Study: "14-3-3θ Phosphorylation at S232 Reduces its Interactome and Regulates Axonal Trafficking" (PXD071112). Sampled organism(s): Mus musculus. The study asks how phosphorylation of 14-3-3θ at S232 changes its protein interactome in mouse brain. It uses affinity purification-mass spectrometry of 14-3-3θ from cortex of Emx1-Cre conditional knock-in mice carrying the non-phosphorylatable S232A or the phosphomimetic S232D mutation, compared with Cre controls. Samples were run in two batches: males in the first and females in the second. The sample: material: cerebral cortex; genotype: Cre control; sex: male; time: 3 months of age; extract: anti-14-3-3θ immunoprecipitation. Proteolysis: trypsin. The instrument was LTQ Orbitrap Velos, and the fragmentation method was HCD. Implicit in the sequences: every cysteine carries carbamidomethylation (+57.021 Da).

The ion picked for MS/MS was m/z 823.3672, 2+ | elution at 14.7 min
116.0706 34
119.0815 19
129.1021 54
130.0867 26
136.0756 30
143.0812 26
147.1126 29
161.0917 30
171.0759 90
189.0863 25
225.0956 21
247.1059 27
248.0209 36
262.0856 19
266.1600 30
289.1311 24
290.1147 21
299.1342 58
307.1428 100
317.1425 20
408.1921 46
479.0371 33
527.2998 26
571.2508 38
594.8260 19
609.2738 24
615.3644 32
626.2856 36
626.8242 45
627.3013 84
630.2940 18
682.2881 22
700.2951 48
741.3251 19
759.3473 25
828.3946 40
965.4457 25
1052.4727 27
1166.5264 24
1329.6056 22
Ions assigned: {"y1 +K": 147.1126, "y2 +C": 307.1428, "y3 +T": 408.1921, "y4 +Y": 571.2508, "y5 +E": 700.2951, "y6 +K": 828.3946, "y7 +H": 965.4457, "y8 +S": 1052.4727, "y9 +N": 1166.5264, "y10 +Y": 1329.6056, "b2 +ST": 189.0863, "b3 +Q": 317.1425, "y1-H2O": 129.1021, "y1-NH3": 130.0867, "y2-H2O": 289.1311, "y2-NH3": 290.1147, "y5-H2O": 682.2881, "b2-H2O": 171.0759, "b3-H2O": 299.1342, "a2": 161.0917, "internal SH": 225.0956, "internal TC": 262.0856, "internal HK": 266.1600, "Y immonium": 136.0756}
Possible sequences:
1) STQYNSHKEYTCK, near certain
Modifications: only the fixed ones
Theoretical neutral mass: 1644.7202 Da
Bonds covered: 11 of 12
Peptide ends: one end was not made by the enzyme
Residues whose order the peaks leave open: S1-T2